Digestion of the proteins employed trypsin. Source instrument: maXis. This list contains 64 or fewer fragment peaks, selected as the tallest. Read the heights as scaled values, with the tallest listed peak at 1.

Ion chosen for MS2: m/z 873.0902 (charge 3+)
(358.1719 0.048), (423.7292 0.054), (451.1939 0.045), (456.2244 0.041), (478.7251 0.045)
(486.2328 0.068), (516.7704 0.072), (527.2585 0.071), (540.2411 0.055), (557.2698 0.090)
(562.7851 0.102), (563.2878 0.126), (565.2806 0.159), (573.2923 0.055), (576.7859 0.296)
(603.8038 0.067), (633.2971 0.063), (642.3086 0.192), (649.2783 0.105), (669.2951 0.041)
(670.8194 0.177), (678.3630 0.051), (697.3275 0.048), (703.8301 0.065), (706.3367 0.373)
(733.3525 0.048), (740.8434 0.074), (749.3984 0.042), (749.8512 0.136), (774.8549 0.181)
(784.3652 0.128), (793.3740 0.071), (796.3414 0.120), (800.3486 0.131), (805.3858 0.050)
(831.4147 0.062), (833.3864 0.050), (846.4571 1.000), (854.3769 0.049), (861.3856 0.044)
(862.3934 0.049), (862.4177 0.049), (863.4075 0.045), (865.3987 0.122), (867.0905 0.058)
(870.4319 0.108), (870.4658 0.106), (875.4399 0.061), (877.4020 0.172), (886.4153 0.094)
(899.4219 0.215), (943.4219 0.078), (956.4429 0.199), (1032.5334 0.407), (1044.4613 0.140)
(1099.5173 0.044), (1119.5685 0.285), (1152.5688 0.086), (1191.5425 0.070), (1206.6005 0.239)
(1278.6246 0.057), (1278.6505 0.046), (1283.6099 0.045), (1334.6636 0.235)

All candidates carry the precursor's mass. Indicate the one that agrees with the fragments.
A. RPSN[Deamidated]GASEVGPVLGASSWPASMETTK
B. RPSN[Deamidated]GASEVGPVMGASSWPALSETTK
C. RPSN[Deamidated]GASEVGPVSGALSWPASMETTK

B fits best. A count of matched b and y ions gives 10 for A, 28 for B and 10 for C.

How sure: fairly confident, 90%
Annotated peaks: y5 at 565.2806, y6 at 678.3630, y7 at 749.3984, y8 at 846.4571, y8++ at 423.7292, y9 at 1032.5334, y9++ at 516.7704, y10 at 1119.5685, y11 at 1206.6005, y11++ at 603.8038, y13 at 1334.6636, y14++ at 733.3525, y16++ at 831.4147, b4 at 456.2244, b8 at 800.3486, b9 at 899.4219, b10 at 956.4429, b10++ at 478.7251, b11++ at 527.2585, b12 at 1152.5688, b12++ at 576.7859, b13 at 1283.6099, b13++ at 642.3086, b14++ at 670.8194, b15++ at 706.3367, b16++ at 749.8512, b17++ at 793.3740, b18++ at 886.4153, b13-H2O++ at 633.2971, b15-H2O++ at 697.3275, b16-H2O++ at 740.8434, b17-H2O++ at 784.3652, b18-H2O++ at 877.4020, precursor-H2O+++ at 867.0905